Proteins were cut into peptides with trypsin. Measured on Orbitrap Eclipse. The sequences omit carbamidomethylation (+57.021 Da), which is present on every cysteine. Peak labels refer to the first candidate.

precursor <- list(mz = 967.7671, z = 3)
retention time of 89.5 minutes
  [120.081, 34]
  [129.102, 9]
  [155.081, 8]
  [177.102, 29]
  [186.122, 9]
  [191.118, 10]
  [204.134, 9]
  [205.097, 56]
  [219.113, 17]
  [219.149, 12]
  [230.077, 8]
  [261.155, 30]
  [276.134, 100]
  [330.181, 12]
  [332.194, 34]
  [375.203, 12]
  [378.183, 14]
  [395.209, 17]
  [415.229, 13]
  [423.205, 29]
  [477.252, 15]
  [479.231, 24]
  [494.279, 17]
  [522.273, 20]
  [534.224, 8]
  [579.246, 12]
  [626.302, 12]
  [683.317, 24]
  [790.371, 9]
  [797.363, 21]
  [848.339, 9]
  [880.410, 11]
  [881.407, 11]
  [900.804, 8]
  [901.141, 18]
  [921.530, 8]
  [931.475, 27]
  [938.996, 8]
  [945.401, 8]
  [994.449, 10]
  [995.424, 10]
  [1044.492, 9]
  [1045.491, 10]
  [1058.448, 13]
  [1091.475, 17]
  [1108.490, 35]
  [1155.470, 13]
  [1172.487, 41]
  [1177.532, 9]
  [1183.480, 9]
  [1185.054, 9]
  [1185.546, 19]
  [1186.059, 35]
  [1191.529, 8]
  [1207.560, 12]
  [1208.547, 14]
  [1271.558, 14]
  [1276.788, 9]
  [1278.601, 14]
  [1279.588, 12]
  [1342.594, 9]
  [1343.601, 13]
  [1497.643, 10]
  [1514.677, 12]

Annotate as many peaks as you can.
204.134: y2+ +GK
261.155: y3+ +G
332.194: y4+ +A
479.231: y5+ +M(ox)
626.302: y6+ +F
683.317: y7+ +G
797.363: y8+ +N
1058.448: y10+ +NM(ox)
1172.487: y11+ +N
1271.558: y12+ +V
1342.594: y13+ +A
1514.677: y15+ +AT
205.097: b2+ +GF
276.134: b3+ +A
423.205: b4+ +F
522.273: b5+ +V
129.102: y1-H2O+
186.122: y2-H2O+
415.229: y5-CH4SO+
994.449: y10-CH4SO+
1108.490: y11-CH4SO+
1155.470: y11-NH3+
1207.560: y12-CH4SO+
1278.601: y13-CH4SO+
1497.643: y15-NH3+
177.102: a2+
395.209: a4+
494.279: a5+
191.118: internal FA-CO
219.113: internal FA
230.077: internal DN
120.081: imm. F
1343.601: y13+ iso1

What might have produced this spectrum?
GFAFVSYDNVESAATAVNNM(ox)NGFM(ox)AGGK (0.99)

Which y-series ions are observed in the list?
y2, y3, y4, y5, y6, y7, y8, y10, y11, y12, y13 and y15.

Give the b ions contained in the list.
b2, b3, b4 and b5.

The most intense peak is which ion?
The ion observed at m/z 276.134 is b3+. It represents the first 3 residues (GFA), charge 1+.